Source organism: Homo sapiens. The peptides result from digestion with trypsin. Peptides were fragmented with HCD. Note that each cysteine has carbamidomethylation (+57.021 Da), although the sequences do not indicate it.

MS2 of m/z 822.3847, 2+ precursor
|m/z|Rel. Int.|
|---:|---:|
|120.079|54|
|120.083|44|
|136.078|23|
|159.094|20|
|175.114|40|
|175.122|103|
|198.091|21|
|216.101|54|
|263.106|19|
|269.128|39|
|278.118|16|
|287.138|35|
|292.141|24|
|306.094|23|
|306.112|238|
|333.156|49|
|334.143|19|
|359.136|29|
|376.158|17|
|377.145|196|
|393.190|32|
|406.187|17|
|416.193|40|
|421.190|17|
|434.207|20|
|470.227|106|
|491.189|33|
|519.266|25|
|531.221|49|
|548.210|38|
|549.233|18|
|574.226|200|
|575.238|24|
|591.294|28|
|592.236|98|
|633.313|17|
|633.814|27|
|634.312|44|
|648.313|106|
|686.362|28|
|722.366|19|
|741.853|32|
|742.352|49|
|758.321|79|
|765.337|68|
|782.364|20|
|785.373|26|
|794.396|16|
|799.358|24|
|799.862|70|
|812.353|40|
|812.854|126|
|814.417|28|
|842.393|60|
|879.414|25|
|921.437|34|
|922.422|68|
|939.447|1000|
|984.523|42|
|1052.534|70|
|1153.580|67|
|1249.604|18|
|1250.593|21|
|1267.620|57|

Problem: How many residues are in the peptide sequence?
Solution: Number of residues: 15.

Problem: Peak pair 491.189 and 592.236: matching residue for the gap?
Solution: gap=101.047; residue=threonine (T); residue mass=101.048

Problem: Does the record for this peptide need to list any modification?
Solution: Yes. Reportable: carbamylation on the N-terminus.

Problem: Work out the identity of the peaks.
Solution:
421.190 y3 +MDR
591.294 y5 +GI
648.313 y6 +G
785.373 y7 +H
393.190 y7^2
842.393 y8 +G
939.447 y9 +P
470.227 y9^2
1052.534 y10 +I
1153.580 y11 +T
1267.620 y12 +N
634.312 y12^2
306.112 b2 +(+43.01)-DF
377.145 b3 +A
491.189 b4 +N
592.236 b5 +T
921.437 y9-H2O
922.422 y9-NH3
1249.604 y12-H2O
1250.593 y12-NH3
359.136 b3-H2O
574.226 b5-H2O
292.141 PGH internal
333.156 FAN internal
406.187 PGHGG internal
434.207 FANT internal
519.266 PGHGGI internal
120.079 imm. F

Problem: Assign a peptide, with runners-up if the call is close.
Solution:
- (+43.01)-DFANTIPGHGGIMDR	99%

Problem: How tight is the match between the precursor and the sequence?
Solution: The calculated m/z comes out at 822.3834, for an error of +1.6 ppm.

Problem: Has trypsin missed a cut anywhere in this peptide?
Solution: Missed cleavages: none.